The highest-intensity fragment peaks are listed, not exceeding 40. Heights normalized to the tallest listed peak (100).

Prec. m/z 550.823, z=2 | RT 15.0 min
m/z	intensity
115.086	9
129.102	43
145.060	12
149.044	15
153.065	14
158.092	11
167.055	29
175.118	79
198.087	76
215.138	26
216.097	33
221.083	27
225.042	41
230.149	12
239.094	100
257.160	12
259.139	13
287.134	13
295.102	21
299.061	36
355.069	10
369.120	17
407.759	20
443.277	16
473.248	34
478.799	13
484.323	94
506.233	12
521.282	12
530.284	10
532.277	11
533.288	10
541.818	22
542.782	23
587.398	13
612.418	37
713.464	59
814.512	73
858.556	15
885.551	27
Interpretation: GSAATTKPIVR
Est. probability: 99%
Other candidates: none found
Modified residues: none
Intensity explained: 54%
Bond coverage: 7 of 10
Protein: Centrosomal protein of 131 kDa (CEP131, Q9UPN4)
Residues: 34-44
Order not shown by the fragments: G1-S2, P8-V10
Matched peaks: [(175.118, "y(1)"), (484.323, "y(4)"), (612.418, "y(5)"), (713.464, "y(6)"), (814.512, "y(7)"), (407.759, "y(7)^2"), (885.551, "y(8)"), (443.277, "y(8)^2"), (478.799, "y(9)^2"), (145.060, "b(2)"), (216.097, "b(3)"), (287.134, "b(4)"), (158.092, "y(1)-NH3"), (257.160, "y(2)-NH3"), (198.087, "b(3)-H2O"), (259.139, "a(4)"), (541.818, "parent-H2O^2"), (230.149, "internal TK")]

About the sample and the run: Source species: Homo sapiens. Recorded for this sample: run type: fraction series; strain: MHCC97H; material: cells; health: hepatocellular carcinoma; method: Q Exactive, data-dependent LC-MS/MS. MS/MS fragmentation: HCD.